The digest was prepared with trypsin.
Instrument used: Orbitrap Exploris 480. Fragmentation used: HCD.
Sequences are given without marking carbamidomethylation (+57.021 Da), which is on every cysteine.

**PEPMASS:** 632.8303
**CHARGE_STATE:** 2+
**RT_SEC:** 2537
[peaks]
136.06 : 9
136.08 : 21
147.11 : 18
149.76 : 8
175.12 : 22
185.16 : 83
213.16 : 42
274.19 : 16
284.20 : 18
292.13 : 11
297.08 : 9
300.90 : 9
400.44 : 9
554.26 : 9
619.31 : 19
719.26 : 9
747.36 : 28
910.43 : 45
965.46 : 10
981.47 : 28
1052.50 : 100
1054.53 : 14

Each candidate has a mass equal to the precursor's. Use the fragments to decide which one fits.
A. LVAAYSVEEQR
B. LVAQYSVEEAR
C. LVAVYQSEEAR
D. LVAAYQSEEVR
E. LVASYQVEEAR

Candidate D. b and y ions with a match: 7 for A, 5 for B, 5 for C, 9 for D and 5 for E.

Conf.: confident, 99%
What each peak is:
y1	175.12
y2	274.19
y5	619.31
y6	747.36
y7	910.43
y8	981.47
y9	1052.50
b2	213.16
b3	284.20
a2	185.16
int(YQ)	292.13
Y immonium	136.08